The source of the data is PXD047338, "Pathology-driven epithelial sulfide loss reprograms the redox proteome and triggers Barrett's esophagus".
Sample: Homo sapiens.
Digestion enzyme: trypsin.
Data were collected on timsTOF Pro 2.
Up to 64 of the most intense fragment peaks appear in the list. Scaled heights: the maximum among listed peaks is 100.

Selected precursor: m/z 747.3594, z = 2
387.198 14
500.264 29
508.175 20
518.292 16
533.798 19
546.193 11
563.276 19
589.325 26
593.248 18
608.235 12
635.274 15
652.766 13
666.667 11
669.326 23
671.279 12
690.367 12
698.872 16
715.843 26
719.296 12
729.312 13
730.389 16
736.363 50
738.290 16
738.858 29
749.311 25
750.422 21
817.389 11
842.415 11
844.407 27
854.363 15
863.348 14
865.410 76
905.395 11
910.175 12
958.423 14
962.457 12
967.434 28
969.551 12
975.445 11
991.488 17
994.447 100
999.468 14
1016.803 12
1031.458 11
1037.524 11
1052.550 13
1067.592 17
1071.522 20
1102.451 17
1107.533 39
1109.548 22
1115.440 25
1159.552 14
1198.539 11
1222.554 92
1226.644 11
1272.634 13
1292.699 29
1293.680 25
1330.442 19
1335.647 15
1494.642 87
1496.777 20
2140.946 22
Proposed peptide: SAIDLEEM[+15.9949]ASGLNK [confident]
Chemical formula: C61H104N16O25S
Calculated monoisotopic mass: 1492.7079 Da
Matched intensity: 36%
Bond coverage: 8 of 13
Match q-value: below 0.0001
Organism: Homo sapiens
Order taken from the database: S1-A2, S10-K14
Peak annotations: 500.264 b5, 518.292 y5, 589.325 y6, 736.363 y7, 738.858 parent-NH3^2, 865.410 y8, 905.395 b8, 958.423 b9-H2O, 994.447 y9, 1102.451 b11-H2O, 1107.533 y10, 1222.554 y11, 1335.647 y12